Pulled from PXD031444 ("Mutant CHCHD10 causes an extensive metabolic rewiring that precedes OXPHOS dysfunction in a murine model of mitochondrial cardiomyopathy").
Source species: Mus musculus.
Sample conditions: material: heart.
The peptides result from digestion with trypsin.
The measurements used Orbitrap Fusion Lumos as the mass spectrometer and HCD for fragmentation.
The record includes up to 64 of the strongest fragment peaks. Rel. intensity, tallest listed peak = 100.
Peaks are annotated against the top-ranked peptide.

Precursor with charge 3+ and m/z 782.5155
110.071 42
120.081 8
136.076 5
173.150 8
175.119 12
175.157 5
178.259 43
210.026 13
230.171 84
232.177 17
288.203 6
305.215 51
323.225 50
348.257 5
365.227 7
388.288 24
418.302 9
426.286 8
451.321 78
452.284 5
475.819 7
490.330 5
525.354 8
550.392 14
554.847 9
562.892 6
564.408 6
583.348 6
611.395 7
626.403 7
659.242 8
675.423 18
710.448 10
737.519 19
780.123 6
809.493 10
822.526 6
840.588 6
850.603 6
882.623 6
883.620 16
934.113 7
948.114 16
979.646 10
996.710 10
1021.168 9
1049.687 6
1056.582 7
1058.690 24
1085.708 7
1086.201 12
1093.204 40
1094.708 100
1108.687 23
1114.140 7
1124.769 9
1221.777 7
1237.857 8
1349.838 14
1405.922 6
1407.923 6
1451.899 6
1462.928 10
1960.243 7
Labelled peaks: 305.215 tag ion, 451.321 y1, 490.330 b3 2+, 554.847 b4 2+, 562.892 y4 2+, 611.395 b5 2+, 675.423 b6 2+, 737.519 b1, 850.603 b2, 883.620 y2, 948.114 b8 2+, 979.646 b3, 996.710 y3, 1108.687 b4, 1124.769 y4, 1221.777 b5, 1237.857 y5, 1349.838 b6, 1462.928 b7
Suggested sequence: [TMTpro]-K[TMTpro]LEELQLK[TMTpro]K[TMTpro]
Probability correct: 99%
Modifications: a TMTpro tag on the N-terminus, a TMTpro tag on K1, a TMTpro tag on K8 and a TMTpro tag on K9
Molecular formula: C83[13C]28H193N17[15N]8O27
Monoisotopic mass: 2344.5200 Da
Cleavages seen: 8 of 8
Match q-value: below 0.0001
Protein match: Serine/threonine-protein phosphatase 2A 56 kDa regulatory subunit alpha isoform (Ppp2r5a, Q6PD03)
Species: Mus musculus
Precursor neutral mass: 2344.525 Da
Residues the ladder does not order: none